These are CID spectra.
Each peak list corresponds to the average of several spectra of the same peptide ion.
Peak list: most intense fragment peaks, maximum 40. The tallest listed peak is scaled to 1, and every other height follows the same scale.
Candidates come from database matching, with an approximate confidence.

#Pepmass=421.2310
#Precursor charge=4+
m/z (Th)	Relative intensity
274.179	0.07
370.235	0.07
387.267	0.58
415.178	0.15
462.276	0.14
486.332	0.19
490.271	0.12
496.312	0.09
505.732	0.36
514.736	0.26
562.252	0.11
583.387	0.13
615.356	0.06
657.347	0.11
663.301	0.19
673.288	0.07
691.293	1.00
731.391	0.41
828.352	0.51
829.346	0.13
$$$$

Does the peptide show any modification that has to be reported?
The answer is no.

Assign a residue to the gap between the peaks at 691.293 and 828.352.
The interval measures 137.059 and matches histidine (H), residue mass 137.059.

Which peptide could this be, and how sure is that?
REEFEHISAPVLVR 99%

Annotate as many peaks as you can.
274.179 y2 +VR
387.267 y3 +L
486.332 y4 +V
583.387 y5 +P
562.252 b4
691.293 b5 +E
828.352 b6 +H
514.736 b8 2+ +IS
370.235 y3-NH3
673.288 b5-H2O
505.732 b8-H2O 2+
663.301 a5
829.346 b6 isotope

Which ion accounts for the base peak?
m/z 691.293 corresponds to b5, i.e. the first 5 residues (REEFE), charge 1+.